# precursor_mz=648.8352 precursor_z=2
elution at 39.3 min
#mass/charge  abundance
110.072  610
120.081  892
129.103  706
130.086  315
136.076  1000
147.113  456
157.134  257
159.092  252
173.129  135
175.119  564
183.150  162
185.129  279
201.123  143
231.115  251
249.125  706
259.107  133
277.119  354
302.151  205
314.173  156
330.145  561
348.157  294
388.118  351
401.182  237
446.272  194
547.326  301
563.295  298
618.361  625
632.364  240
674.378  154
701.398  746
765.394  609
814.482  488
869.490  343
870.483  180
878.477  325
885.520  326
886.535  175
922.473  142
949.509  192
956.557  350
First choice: EFAAIM[+15.9949]ATGTLR [0.99]
Modifications: oxidation on M6
Elemental formula: C56H93N15O18S
Theoretical neutral mass: 1295.6544 Da
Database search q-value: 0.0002
Measured neutral mass: 1295.656 Da
Order not shown by the fragments: E1-F2, G9-L11
Ion assignments:
* 175.119 = y1
* 446.272 = y4
* 547.326 = y5
* 618.361 = y6
* 765.394 = y7
* 878.477 = y8
* 949.509 = y9
* 277.119 = b2
* 348.157 = b3
* 701.398 = y7-CH4SO
* 814.482 = y8-CH4SO
* 885.520 = y9-CH4SO
* 956.557 = y10-CH4SO
* 259.107 = b2-H2O
* 330.145 = b3-H2O
* 401.182 = b4-H2O
* 249.125 = a2
* 157.134 = int AI-CO
* 185.129 = int AI
* 120.081 = immonium F

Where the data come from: The proteins underwent trypsin digestion. Fragmentation was carried out by HCD.